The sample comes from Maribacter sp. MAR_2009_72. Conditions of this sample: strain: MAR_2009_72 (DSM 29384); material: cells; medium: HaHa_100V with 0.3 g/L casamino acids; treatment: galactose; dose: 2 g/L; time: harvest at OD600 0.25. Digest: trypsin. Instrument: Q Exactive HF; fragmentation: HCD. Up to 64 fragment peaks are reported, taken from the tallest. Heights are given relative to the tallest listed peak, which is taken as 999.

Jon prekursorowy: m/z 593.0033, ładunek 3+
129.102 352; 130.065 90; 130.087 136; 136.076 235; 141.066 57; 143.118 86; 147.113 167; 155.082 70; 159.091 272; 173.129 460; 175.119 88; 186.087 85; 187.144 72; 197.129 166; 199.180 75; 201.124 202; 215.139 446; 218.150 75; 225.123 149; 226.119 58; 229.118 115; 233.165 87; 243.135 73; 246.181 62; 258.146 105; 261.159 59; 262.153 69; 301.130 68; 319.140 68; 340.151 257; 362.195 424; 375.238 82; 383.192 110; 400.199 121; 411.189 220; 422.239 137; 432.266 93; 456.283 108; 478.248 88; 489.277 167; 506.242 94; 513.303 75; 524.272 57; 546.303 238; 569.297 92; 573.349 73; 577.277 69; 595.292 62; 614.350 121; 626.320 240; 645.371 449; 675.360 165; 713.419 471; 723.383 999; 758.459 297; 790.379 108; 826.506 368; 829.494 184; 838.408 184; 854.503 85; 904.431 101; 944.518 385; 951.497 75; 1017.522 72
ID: SLGIKDVIIDPGFGFAK
Confidence: 0.99
Molecular formula: C84H133N19O23
Calculated mass: 1775.9822 Da
Mass error: +3.3 ppm
Matched intensity: 44%
Cleavages seen: 10 of 16
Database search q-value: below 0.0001
Residues the ladder does not order: S1-L2, I4-D6, P11-F13, G14-F15
Assigned peaks:
  723.383 y_7
  713.419 b_7
  173.129 a_2
  362.195 y_7^2+
  826.506 b_8
  129.102 y_1-H2O
  201.124 b_2
  838.408 y_8
  147.113 y_1
  422.239 y_4
  130.087 y_1-NH3
  614.350 b_6
  229.118 internal-ID
  383.192 internal-IDPG
  456.283 internal-IKDV
  258.146 b_3
  506.242 internal-PGFGF
  951.497 y_9
  218.150 y_2
  155.082 internal-PG
  577.277 internal-PGFGFA
Further peaks fit a co-eluting peptide: FGNWLANANDWNLSR/3 at m/z 593.28, with y_1 175.119, y_2 262.153, b_3 319.140, y_3 375.238, y_4 489.277, y_5 675.360, y_6 790.379, y_7 904.431